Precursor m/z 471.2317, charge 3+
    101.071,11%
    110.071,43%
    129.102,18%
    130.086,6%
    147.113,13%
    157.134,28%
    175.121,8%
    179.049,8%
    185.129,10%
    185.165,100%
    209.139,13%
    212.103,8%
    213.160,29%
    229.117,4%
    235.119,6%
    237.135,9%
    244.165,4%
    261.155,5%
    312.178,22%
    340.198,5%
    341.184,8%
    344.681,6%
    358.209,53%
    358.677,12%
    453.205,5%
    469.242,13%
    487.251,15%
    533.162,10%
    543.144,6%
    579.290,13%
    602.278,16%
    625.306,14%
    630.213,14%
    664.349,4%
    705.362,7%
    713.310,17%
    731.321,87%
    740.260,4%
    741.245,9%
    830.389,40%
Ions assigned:
| m/z | ion |
|---|---|
| 175.12 | y1+ +R |
| 312.18 | y2+ +H |
| 625.31 | y5+ +PTD |
| 579.29 | b5+ |
| 358.68 | b6++ +H |
| 101.07 | Q immonium |
| 110.07 | H immonium |
Match: HQEALHAPTDHR (high, 90%)
Modifications: none
Chemical formula: C59H90N22O19
Calculated monoisotopic mass: 1410.6753 Da
Precursor mass error: -1.4 ppm
Backbone bonds with an ion: 5 of 11
Protein: Serine/threonine-protein kinase MRCK gamma (CDC42BPG, Q6DT37)
Position in protein: 433-444
Neutral mass: 1410.673 Da

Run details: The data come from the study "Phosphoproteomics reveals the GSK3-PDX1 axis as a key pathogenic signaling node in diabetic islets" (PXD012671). Species listed for the study: Homo sapiens and Mus musculus. Recorded for this sample: material: pancreatic islets. Digestion: trypsin. For these measurements the instrument was Q Exactive and fragmentation was done by HCD.